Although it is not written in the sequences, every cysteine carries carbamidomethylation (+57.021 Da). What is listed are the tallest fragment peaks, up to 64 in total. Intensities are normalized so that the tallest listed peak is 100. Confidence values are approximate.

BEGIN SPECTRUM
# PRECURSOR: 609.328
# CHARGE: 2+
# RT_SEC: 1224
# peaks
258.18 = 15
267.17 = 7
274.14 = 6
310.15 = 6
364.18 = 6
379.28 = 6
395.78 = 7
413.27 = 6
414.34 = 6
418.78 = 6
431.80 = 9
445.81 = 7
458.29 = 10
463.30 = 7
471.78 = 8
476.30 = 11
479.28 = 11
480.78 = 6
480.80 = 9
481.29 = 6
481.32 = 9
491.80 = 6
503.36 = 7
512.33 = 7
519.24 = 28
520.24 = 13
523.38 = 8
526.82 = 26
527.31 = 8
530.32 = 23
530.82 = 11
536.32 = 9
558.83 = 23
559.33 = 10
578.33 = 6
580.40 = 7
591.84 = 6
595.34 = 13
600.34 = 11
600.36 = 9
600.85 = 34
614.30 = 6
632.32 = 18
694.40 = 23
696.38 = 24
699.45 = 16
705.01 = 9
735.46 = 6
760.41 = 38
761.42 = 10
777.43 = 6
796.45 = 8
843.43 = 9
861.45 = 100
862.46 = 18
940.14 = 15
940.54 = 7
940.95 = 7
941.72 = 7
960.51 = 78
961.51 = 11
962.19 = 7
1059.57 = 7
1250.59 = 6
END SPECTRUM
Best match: TGVVTKLHDTF
P(correct): 99%
Next best: none
Calculated mass: 1216.6452 Da
From protein: Cell division cycle and apoptosis regulator protein 1 (CCAR1, Q8IX12)
Organism: Homo sapiens
Observed mass: 1216.641 Da
Residues the ladder does not order: none
Identified fragments: y2 +TF = 267.17 | y4 +HD = 519.24 | y5 +L = 632.32 | y6 +K = 760.41 | y7 +T = 861.45 | y8 +V = 960.51 | y8^2+ = 480.80 | y9 +V = 1059.57 | y9^2+ = 530.32 | y10^2+ +G = 558.83 | b3 +TGV = 258.18 | b5 +VT = 458.29 | b7 +KL = 699.45 | b8^2+ +H = 418.78 | b9^2+ +D = 476.30 | b10^2+ +T = 526.82 | y3-H2O = 364.18 | y5-H2O = 614.30 | y7-H2O = 843.43 | y8-H2O^2+ = 471.78 | parent-H2O^2+ = 600.34 | y4 isotope = 520.24 | y6 isotope = 761.42 | y7 isotope = 862.46 | y8 isotope = 961.51

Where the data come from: This one is from Homo sapiens. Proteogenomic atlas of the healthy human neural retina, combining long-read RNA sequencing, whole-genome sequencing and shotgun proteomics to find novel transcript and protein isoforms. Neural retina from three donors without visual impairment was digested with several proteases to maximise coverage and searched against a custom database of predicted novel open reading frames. Proteins were cut into peptides with chymotrypsin. Instrument for these spectra: timsTOF Pro 2. Fragment tolerance: 0.5 m/z.